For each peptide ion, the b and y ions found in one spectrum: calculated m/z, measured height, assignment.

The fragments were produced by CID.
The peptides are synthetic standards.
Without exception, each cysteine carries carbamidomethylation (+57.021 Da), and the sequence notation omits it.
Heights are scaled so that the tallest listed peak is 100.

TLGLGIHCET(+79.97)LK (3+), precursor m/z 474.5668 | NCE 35
147.113   1% [y1]
215.139   13% [b2]
260.197   2% [y2]
272.160   2% [b3]
385.245   5% [b4]
426.723   2% [b8(2+)]
434.175   2% [y6(2+)]
441.211   8% [y3]
442.266   9% [b5]
519.228   5% [y8(2+)]
555.350   15% [b6]
570.253   2% [y4]
575.770   2% [y9(2+)]
604.281   100% [y10(2+)]
638.294   1% [b11(2+)]
660.823   5% [y11(2+)]

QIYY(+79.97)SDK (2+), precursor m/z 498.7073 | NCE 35
147.113   6% [y1]
242.150   11% [b2]
262.140   21% [y2]
296.604   2% [y4(2+)]
349.172   60% [y3]
378.136   6% [y5(2+)]
434.678   6% [y6(2+)]
648.243   6% [b4]
735.275   5% [b5]
755.265   100% [y5]
850.302   16% [b6]
868.349   4% [y6]

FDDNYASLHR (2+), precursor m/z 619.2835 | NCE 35
175.119   3% [y1]
263.103   7% [b2]
312.178   24% [y2]
373.701   4% [y6(2+)]
378.130   9% [b3]
425.262   20% [y3]
430.722   19% [y7(2+)]
488.236   67% [y8(2+)]
492.173   9% [b4]
512.294   57% [y4]
532.228   2% [b9(2+)]
545.749   20% [y9(2+)]
583.331   100% [y5]
655.236   18% [b5]
726.273   8% [b6]
746.394   35% [y6]
813.305   3% [b7]
860.437   19% [y7]
926.389   3% [b8]
975.464   19% [y8]
1063.448   18% [b9]
1090.491   6% [y9]

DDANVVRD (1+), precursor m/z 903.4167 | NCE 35
416.141   1% [b4]
488.283   1% [y4]
515.210   4% [b5]
673.363   100% [y6]
770.379   14% [b7]
788.390   51% [y7]

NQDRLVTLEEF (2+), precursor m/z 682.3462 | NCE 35
243.109   4% [b2]
295.129   10% [y2]
314.164   1% [b5(2+)]
358.136   1% [b3]
414.222   1% [b7(2+)]
424.171   20% [y3]
470.764   6% [b8(2+)]
503.782   1% [y8(2+)]
514.237   5% [b4]
535.285   37% [b9(2+)]
537.255   14% [y4]
561.295   2% [y9(2+)]
599.807   77% [b10(2+)]
625.325   11% [y10(2+)]
627.321   10% [b5]
638.303   67% [y5]
726.389   100% [b6]
737.372   6% [y6]
827.437   31% [b7]
850.456   3% [y7]
940.521   89% [b8]
1006.557   2% [y8]
1069.564   59% [b9]
1121.584   6% [y9]
1198.606   6% [b10]

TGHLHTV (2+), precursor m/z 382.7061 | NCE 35
110.071   2% [immonium H]
118.086   2% [y1]
159.076   4% [b2]
219.134   22% [y2]
273.643   3% [b5(2+)]
296.135   17% [b3]
303.672   100% [y5(2+)]
324.167   69% [b6(2+)]
332.182   19% [y6(2+)]
356.193   52% [y3]
409.219   4% [b4]
469.277   14% [y4]
546.278   23% [b5]
606.336   7% [y5]
647.326   5% [b6]

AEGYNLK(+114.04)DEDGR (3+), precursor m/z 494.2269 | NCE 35
201.087   8% [b2]
232.140   3% [y2]
347.167   2% [y3]
417.191   7% [y6(2+)]
421.172   1% [b4]
445.722   3% [b7(2+)]
473.733   3% [y7(2+)]
476.210   5% [y4]
503.235   1% [b8(2+)]
530.755   4% [y8(2+)]
591.237   13% [y5]
612.286   3% [y9(2+)]
625.270   3% [b10(2+)]
640.797   100% [y10(2+)]
648.299   2% [b6]
705.318   5% [y11(2+)]
833.375   1% [y6]

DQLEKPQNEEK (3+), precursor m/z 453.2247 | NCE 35
244.093   20% [b2]
276.155   3% [y2]
357.177   4% [b3]
372.680   2% [y6(2+)]
436.727   11% [y7(2+)]
501.249   31% [y8(2+)]
541.759   1% [b9(2+)]
557.791   100% [y9(2+)]
614.314   3% [b5]
744.352   3% [y6]

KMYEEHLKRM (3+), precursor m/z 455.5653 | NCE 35
150.058   1% [y1]
260.143   1% [b2]
274.173   2% [y4(2+)]
306.159   3% [y2]
341.149   2% [b5(2+)]
342.702   22% [y5(2+)]
407.224   21% [y6(2+)]
409.679   6% [b6(2+)]
423.206   37% [b3]
434.254   20% [y3]
471.745   4% [y7(2+)]
547.338   10% [y4]
552.249   5% [b4]
553.277   53% [y8(2+)]
608.319   4% [b9(2+)]
618.797   100% [y9(2+)]
681.291   3% [b5]
684.397   4% [y5]
813.440   5% [y6]
818.350   1% [b6]